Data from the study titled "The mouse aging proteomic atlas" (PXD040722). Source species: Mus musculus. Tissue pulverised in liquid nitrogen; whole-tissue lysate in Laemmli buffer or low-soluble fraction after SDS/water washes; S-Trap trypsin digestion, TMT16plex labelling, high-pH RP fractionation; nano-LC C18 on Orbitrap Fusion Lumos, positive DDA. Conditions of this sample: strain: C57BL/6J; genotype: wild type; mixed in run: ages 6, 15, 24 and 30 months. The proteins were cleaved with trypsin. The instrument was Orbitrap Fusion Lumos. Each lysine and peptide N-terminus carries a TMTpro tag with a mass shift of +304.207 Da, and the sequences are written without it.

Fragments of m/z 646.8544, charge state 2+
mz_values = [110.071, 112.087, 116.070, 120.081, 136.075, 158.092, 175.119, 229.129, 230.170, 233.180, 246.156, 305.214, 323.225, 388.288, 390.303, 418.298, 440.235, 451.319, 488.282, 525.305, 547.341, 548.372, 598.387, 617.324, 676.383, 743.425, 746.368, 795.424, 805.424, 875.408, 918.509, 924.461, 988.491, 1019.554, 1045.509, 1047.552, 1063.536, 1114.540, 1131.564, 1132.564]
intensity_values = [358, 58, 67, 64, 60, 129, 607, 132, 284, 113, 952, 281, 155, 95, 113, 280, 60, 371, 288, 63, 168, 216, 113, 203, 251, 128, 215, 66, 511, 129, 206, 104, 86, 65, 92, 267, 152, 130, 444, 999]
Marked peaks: [(175.119, "y1 +R"), (246.156, "y2 +A"), (488.282, "y4 +LE"), (617.324, "y5 +E"), (746.368, "y6 +E"), (875.408, "y7 +E"), (418.298, "b1 +L"), (547.341, "b2 +E"), (676.383, "b3 +E"), (805.424, "b4 +E"), (918.509, "b5 +L"), (1047.552, "b6 +E"), (158.092, "y1-17"), (229.129, "y2-17"), (390.303, "a1"), (1019.554, "a6"), (112.087, "imm R-17"), (305.214, "intact tag")]
Top candidate: LEEELEAR (99%)
Mods: only the fixed ones
Molecular formula: C49[13C]7H94N12[15N]2O20
Calculated monoisotopic mass: 1291.6944 Da
Precursor error: -0.1 ppm
Share of listed intensity explained: 54%
Cleavages seen: 7 of 7
Order not shown by the fragments: none